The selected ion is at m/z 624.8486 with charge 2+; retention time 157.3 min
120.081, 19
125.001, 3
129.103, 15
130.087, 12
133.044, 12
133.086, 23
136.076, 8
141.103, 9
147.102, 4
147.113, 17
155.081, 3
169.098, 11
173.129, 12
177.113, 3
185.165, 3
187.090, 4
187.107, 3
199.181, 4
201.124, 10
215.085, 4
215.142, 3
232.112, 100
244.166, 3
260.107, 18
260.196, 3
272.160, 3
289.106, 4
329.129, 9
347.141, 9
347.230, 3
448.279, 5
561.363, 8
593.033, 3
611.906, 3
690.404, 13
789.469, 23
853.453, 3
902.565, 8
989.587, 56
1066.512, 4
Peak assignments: y1 (147.113), y2 (260.196), y3 (347.230), y4 (448.279), y5 (561.363), y6 (690.404), y7 (789.469), y8 (902.565), y9 (989.587), b2 (260.107), b3 (347.141), y1-H2O (129.103), y1-NH3 (130.087), b3-H2O (329.129), a1 (133.044), a2 (232.112), internal VS-H2O (169.098), internal SL-CO (173.129), internal VS (187.107), internal SL (201.124), internal LT (215.142)
Match: C[Carbamidomethyl]VSLVELTSLK - 99%
Mods: carbamidomethylation on C1
Elemental formula: C54H97N13O18S
Error: +2.5 ppm
Share of listed intensity explained: 76%
Backbone bonds with an ion: 9 of 10
Protein: Adenine phosphoribosyltransferase (APRT, P07741)
Protein positions: 153-163
Measured neutral mass: 1247.683 Da
Order not fixed by the main ion series: C1-V2

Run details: The sample was prepared from Homo sapiens. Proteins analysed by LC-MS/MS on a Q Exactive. The experiment used HCD for fragmentation.